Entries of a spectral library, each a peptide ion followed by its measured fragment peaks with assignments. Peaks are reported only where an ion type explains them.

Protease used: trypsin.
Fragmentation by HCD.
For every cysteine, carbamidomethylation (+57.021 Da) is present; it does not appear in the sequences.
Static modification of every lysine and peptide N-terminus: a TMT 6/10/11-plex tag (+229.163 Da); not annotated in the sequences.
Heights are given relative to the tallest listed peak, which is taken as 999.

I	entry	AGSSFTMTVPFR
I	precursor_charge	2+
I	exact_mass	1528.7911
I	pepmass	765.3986
#Peak m/z	Height	ion
120.080	99	Imm-F
158.091	73	y1-NH3
175.118	258	y1
230.169	999	tag ion
273.211	72	a1
301.206	58	b1
305.159	63	y2-NH3
330.231	45	a2
358.228	93	b2
402.211	126	y3-NH3
419.238	94	y3
532.289	65	b4
679.356	77	b5
780.403	168	b6
911.439	108	b7
994.484	68	b8-H2O
1012.490	73	b8
1229.593	65	y11
Confidence: near certain, 99%

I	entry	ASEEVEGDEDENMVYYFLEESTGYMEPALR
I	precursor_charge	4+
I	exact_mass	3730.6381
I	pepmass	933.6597
#Peak m/z	Height	ion
120.080	184	Imm-F
136.075	345	Imm-Y
173.054	67	internal GD
175.118	176	y1
189.085	68	internal ST
230.169	98	tag ion
243.133	143	internal LE
245.076	265	internal DE
263.138	71	internal VY
284.086	116	internal EGD-H2O
299.137	98	internal YY-CO
302.097	107	internal EGD
327.132	117	internal YY
359.117	132	internal DEN
439.264	83	y4-NH3
456.290	732	y4
474.200	101	internal YYF
517.277	232	b3
585.331	200	y5
587.283	71	internal YYFL
646.319	999	b4
716.371	277	y6
717.391	123	a5
745.387	964	b5
846.433	146	a6
874.427	660	b6
879.432	247	y7
931.452	174	b7
936.453	532	y8
1037.502	311	y9
1046.474	336	b8
1124.533	244	y10
1175.517	174	b9
1253.576	222	y11
1290.544	167	b10
1382.618	179	y12
1533.638	97	b12
1642.774	94	y14
1968.898	77	y16
Confidence: near certain, 99%

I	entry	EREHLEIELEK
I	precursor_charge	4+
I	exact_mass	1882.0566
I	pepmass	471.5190
#Peak m/z	Height	ion
110.070	121	Imm-H
215.138	31	internal LE-CO
230.169	109	tag ion
243.132	28	internal LE
244.156	60	y2-H2O(2+)
322.680	29	b3(2+)
341.850	40	b6(3+)
376.273	374	y1
382.695	70	b4-NH3(2+)
391.209	186	b4(2+)
439.237	14	b5-NH3(2+)
447.751	174	b5(2+)
487.304	136	y2-H2O
503.758	73	b6-NH3(2+)
505.315	351	y2
512.271	999	b6(2+)
568.813	201	b7(2+)
618.398	109	y3
624.327	19	b8-H2O(2+)
627.326	19	b3-NH3
633.334	322	b8(2+)
644.352	17	b3
689.875	14	b9(2+)
729.428	25	y4-H2O
764.382	32	b4-NH3
781.408	34	b4
1023.535	77	b6
Confidence: near certain, 99%